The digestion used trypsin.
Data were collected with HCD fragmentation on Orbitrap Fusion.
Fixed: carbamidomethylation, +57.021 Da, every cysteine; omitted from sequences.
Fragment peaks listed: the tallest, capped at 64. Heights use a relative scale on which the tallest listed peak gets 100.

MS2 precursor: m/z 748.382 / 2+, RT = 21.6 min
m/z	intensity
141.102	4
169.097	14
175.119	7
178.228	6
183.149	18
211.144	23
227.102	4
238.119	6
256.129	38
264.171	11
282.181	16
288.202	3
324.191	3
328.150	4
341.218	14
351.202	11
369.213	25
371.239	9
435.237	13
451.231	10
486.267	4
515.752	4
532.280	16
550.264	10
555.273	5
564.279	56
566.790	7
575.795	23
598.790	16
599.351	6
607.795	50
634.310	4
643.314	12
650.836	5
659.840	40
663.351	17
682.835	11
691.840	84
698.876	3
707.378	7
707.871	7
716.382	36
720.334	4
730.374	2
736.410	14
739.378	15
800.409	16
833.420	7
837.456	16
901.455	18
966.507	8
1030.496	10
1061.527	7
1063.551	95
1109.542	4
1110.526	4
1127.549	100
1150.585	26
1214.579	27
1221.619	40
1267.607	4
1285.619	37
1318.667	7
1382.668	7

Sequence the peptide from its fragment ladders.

For precursor m/z 748.382 and charge 2+: neutral mass 1494.749 Da.

Reading from the C-terminal end, the y series starts at water plus a proton (19.018):
y1 175.119: +156.101 = R
y2 288.202: +113.083 = L/I
y3 435.237: +147.035 = M(+15.99)
y4 550.264: +115.027 = D
y5 663.351: +113.087 = L/I
y6 800.409: +137.058 = H
y7 901.455: +101.046 = T
y8 1030.496: +129.041 = E
y9 1127.549: +97.053 = P
y10 1214.579: +87.030 = S
y11 1285.619: +71.040 = A
y12 1382.668: +97.049 = P
End of the y ladder to MH+: 113.09 = L/I

b ladder as read from the N-terminus, with a proton (1.007) as the base:
b2 211.144: +210.137 = perhaps L/I + P (order unknown)
b3 282.181: +71.037 = A
b4 369.213: +87.032 = S
b(n) 833.420: +464.207 = a stretch that the mass alone does not identify
b(n) 1061.527: +228.107 = perhaps D + L/I, or E + V, or M + P (order unknown)
Remainder from the last b ion to MH+ minus water: 416.22 = a stretch that the mass alone does not identify

Match = LPASPETHLDM[+15.9949]LR, mass (calc.) = 1494.750 Da. The mass differences alone cannot distinguish L from I.

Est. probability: 99%
Annotated peaks: int(PA-CO) 141.102, int(PA) 169.097, y1 175.119, a2 183.149, b2 211.144, int(PE) 227.102, int(PAS-H2O) 238.119, int(PAS) 256.129, b3-H2O 264.171, b3 282.181, y2 288.202, int(PET) 328.150, a4 341.218, b4-H2O 351.202, b4 369.213, y3-CH4SO 371.239, y3 435.237, y7++ 451.231, y4-CH4SO 486.267, y8++ 515.752, y9-CH4SO++ 532.280, y4 550.264, y9-H2O++ 555.273, y9++ 564.279, y10-CH4SO++ 575.795, y10-H2O++ 598.790, y5-CH4SO 599.351, y10++ 607.795, y11-H2O++ 634.310, y11++ 643.314, y12-CH4SO++ 659.840, y5 663.351, y12-H2O++ 682.835, y12++ 691.840, parent-CH4SO++ 716.382, y6-CH4SO 736.410, parent-H2O++ 739.378, y6 800.409, b8 833.420, y7-CH4SO 837.456, y7 901.455, y8 1030.496, b10 1061.527, y9-CH4SO 1063.551, y9-H2O 1109.542, y9-NH3 1110.526, y9 1127.549, y10-CH4SO 1150.585, y10 1214.579, y11-CH4SO 1221.619, y11-H2O 1267.607, y11 1285.619, y12-CH4SO 1318.667, y12 1382.668